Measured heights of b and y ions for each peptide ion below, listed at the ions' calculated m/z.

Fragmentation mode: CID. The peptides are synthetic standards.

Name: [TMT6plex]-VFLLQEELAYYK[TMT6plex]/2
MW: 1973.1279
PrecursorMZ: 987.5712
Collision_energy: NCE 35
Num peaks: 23
329.239 17 b(1)
376.276 23 y(1)
476.307 25 b(2)
539.339 36 y(2)
572.808 1 y(7)++
589.391 41 b(3)
702.402 80 y(3)
749.921 1 y(10)++
773.440 40 y(4)
823.456 3 y(11)++
830.534 25 b(5)
886.524 24 y(5)
959.576 100 b(6)
1015.566 20 y(6)
1088.619 30 b(7)
1144.609 31 y(7)
1201.703 29 b(8)
1272.740 65 b(9)
1385.751 29 y(9)
1435.803 16 b(10)
1498.835 13 y(10)
1598.867 12 b(11)
1645.904 21 y(11)

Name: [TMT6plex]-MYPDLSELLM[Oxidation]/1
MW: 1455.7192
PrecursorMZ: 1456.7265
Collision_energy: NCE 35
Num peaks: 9
524.274 11 b(2)
736.354 40 b(4)
849.438 13 b(5)
933.460 7 y(8)
936.470 11 b(6)
1065.512 36 b(7)
1096.523 8 y(9)
1178.596 65 b(8)
1291.681 100 b(9)

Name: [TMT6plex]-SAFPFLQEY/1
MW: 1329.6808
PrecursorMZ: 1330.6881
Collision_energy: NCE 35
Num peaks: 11
388.239 10 b(2)
535.308 68 b(3)
552.266 1 y(4)
632.361 6 b(4)
779.429 53 b(5)
796.388 31 y(6)
892.513 66 b(6)
943.456 16 y(7)
1014.493 2 y(8)
1020.572 78 b(7)
1149.614 100 b(8)

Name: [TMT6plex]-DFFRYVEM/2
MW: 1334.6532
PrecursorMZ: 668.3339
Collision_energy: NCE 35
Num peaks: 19
279.101 4 y(2)
345.197 29 b(1)
378.169 1 y(3)
398.221 38 b(4)++
422.705 1 y(6)++
479.753 20 b(5)++
492.266 13 b(2)
496.239 1 y(7)++
529.287 36 b(6)++
541.233 3 y(4)
593.808 100 b(7)++
639.334 27 b(3)
697.334 5 y(5)
795.435 6 b(4)
844.402 10 y(6)
958.498 2 b(5)
991.471 42 y(7)
1057.567 9 b(6)
1186.609 3 b(7)

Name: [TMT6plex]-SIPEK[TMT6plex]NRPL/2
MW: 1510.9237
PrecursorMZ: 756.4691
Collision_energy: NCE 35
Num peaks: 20
229.155 1 y(2)
317.202 33 b(1)
385.256 2 y(3)
428.782 10 y(5)++
430.286 39 b(2)
499.299 3 y(4)
507.323 1 b(5)++
541.830 15 y(7)++
564.345 4 b(6)++
598.372 7 y(8)++
642.395 57 b(7)++
656.382 21 b(4)
690.922 9 b(8)++
856.557 30 y(5)
985.599 3 y(6)
1013.640 4 b(5)
1082.652 100 y(7)
1127.682 5 b(6)
1195.736 11 y(8)
1283.784 7 b(7)

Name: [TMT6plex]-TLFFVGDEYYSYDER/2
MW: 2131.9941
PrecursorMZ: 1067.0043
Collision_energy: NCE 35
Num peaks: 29
304.162 14 y(2)
331.218 12 b(1)
419.188 2 y(3)
444.302 32 b(2)
562.730 1 y(8)++
582.252 3 y(4)
591.370 63 b(3)
669.284 10 y(5)
738.439 80 b(4)
771.823 1 y(12)++
832.347 12 y(6)
837.507 53 b(5)
894.529 14 b(6)
995.411 35 y(7)
1009.556 98 b(7)
1124.453 100 y(8)
1138.598 32 b(8)
1239.480 16 y(9)
1296.501 92 y(10)
1301.661 24 b(9)
1395.570 45 y(11)
1464.725 17 b(10)
1542.638 41 y(12)
1551.757 6 b(11)
1689.707 33 y(13)
1714.820 3 b(12)
1802.791 17 y(14)
1829.847 62 b(13)
1958.890 9 b(14)

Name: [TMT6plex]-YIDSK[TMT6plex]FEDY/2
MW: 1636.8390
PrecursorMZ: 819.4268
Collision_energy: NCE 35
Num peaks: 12
393.234 6 b(1)
506.318 3 b(2)
533.321 5 b(5)++
606.855 4 b(6)++
621.345 35 b(3)
671.376 18 b(7)++
708.377 1 b(4)
728.890 100 b(8)++
930.477 1 y(5)
1017.509 29 y(6)
1132.536 5 y(7)
1245.620 5 y(8)

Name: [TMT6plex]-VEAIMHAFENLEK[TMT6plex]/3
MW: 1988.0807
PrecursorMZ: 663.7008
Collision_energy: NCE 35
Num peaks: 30
366.726 1 y(4)++
376.276 52 y(1)
431.248 1 y(5)++
455.755 79 b(6)++
458.281 10 b(2)
491.273 76 b(7)++
505.318 81 y(2)
529.318 10 b(3)
540.300 2 y(7)++
564.807 50 b(8)++
608.830 16 y(8)++
618.402 31 y(3)
629.329 100 b(9)++
642.402 52 b(4)
674.350 3 y(9)++
686.350 66 b(10)++
730.892 2 y(10)++
732.445 60 y(4)
742.892 53 b(11)++
766.411 6 y(11)++
773.443 51 b(5)
807.413 53 b(12)++
830.932 3 y(12)++
861.488 30 y(5)
910.502 15 b(6)
981.539 5 b(7)
1008.556 37 y(6)
1079.593 19 y(7)
1128.607 2 b(8)
1216.652 1 y(8)

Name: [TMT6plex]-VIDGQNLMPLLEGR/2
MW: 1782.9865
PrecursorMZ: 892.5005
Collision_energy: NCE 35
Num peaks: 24
329.239 13 b(1)
361.183 2 y(3)
442.323 10 b(2)
474.267 2 y(4)
557.350 73 b(3)
587.351 1 y(5)
614.371 4 b(4)
684.404 34 y(6)
742.430 7 b(5)
815.444 15 y(7)
856.473 14 b(6)
928.528 6 y(8)
969.557 24 b(7)
1042.571 8 y(9)
1100.597 38 b(8)
1170.630 3 y(10)
1197.650 1 b(9)
1227.651 100 y(11)
1310.734 5 b(10)
1342.678 19 y(12)
1423.818 3 b(11)
1455.762 22 y(13)
1552.861 6 b(12)
1609.882 3 b(13)